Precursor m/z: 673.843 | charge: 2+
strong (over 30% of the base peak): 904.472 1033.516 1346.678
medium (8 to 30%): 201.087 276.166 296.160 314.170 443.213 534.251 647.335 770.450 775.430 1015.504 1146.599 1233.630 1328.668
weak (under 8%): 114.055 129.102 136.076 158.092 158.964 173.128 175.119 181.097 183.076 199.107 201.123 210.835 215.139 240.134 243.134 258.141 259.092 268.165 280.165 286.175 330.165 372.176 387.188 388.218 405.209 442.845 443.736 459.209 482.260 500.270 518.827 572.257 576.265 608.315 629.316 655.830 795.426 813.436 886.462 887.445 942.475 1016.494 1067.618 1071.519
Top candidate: [Acetyl]-ASLEEKIEETR [0.99]
Cleavages seen: 10 of 10
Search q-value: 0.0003
What each peak is: 114.06 = b(1) | 158.09 = y(1)-NH3 | 173.13 = internal SL-CO | 175.12 = y(1) | 183.08 = b(2)-H2O | 201.09 = b(2) | 201.12 = internal SL | 215.14 = internal LE-CO | 243.13 = internal LE | 259.09 = internal EE | 276.17 = y(2) | 286.18 = a(3) | 296.16 = b(3)-H2O | 314.17 = b(3) | 330.17 = internal SLE | 372.18 = internal LEE | 387.19 = internal EEK | 388.22 = y(6)(2+) | 405.21 = y(3) | 443.21 = b(4) | 443.74 = y(7)-H2O(2+) | 459.21 = internal SLEE | 500.27 = internal LEEK | 534.25 = y(4) | 572.26 = b(5) | 608.32 = y(10)-H2O(2+) | 647.34 = y(5) | 775.43 = y(6) | 795.43 = b(7)-H2O | 813.44 = b(7) | 886.46 = y(7)-H2O | 887.45 = y(7)-NH3 | 904.47 = y(7) | 942.48 = b(8) | 1015.50 = y(8)-H2O | 1016.49 = y(8)-NH3 | 1033.52 = y(8) | 1071.52 = b(9) | 1146.60 = y(9) | 1233.63 = y(10) | 1346.68 = p

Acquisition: Species: Nitrososphaera viennensis EN76. Proteins were proteolysed with trypsin. The mass spectrometer was Q Exactive HF. The peak lists were processed by MaxQuant, which moves fragments of known charge to their 1+ m/z.